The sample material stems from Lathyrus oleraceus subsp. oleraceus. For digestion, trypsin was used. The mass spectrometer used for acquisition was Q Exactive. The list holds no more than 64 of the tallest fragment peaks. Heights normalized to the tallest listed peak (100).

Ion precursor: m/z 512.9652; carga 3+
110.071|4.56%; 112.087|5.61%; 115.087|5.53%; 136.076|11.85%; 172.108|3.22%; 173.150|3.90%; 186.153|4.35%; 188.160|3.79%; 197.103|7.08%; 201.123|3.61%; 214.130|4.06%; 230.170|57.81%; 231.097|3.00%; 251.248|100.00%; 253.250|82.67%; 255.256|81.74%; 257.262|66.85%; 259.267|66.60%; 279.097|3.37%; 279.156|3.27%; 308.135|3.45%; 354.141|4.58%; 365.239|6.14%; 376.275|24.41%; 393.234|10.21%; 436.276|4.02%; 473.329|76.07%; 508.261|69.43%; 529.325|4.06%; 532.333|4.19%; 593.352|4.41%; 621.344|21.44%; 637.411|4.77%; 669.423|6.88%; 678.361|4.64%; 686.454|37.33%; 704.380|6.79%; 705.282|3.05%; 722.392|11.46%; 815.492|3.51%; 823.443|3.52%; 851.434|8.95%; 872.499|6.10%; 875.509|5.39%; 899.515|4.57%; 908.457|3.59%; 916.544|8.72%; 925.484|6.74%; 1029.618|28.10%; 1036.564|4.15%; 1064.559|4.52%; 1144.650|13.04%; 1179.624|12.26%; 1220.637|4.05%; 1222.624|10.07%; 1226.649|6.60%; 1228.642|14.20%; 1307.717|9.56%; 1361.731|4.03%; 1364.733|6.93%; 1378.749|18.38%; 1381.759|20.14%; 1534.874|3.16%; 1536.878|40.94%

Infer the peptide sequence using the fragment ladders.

The precursor, m/z 512.9652 with charge state 3+, has neutral mass 1535.874 Da.

y ions read from the C-terminal end; the starting point is water plus a proton (19.018):
y1 376.275: +357.257 = K(+229.16)
y2 473.329: +97.054 = P
y4 686.454: +213.125 = maybe G + R, or N + V; order not shown
y5 815.492: +129.038 = E
y6 916.544: +101.052 = T
y7 1029.618: +113.074 = L/I
y8 1144.650: +115.032 = D
Last y -> MH+ (whole peptide): 392.23 = Y with the terminal +229.16

b ladder, starting at 1.007 for a proton, read from the N-terminus:
b1 393.234: +392.227 = Y with the terminal +229.16
b2 508.261: +115.027 = D
b3 621.344: +113.083 = L/I
b4 722.392: +101.048 = T
b5 851.434: +129.042 = E
b6 908.457: +57.023 = G
b7 1064.559: +156.102 = R
Gap between the last b ion and the whole peptide (MH+, less water): 454.31 = maybe K(+229.16) + P; order not shown

Matched peptide: [+229.1629]-YDITEGRPK[+229.1629]. Calculated mass: 1535.871 Da. These steps cannot tell L from I.

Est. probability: 0.99
Ions assigned: {"112.087": "immonium R-NH3", "136.076": "immonium Y", "230.170": "intact tag", "365.239": "a1", "376.275": "y1", "393.234": "b1", "473.329": "y2", "508.261": "b2", "593.352": "a3", "621.344": "b3", "669.423": "y4-NH3", "686.454": "y4", "704.380": "b4-H2O", "722.392": "b4", "815.492": "y5", "823.443": "a5", "851.434": "b5", "899.515": "y6-NH3", "908.457": "b6", "916.544": "y6", "1029.618": "y7", "1036.564": "a7", "1064.559": "b7", "1144.650": "y8", "1536.878": "precursor"}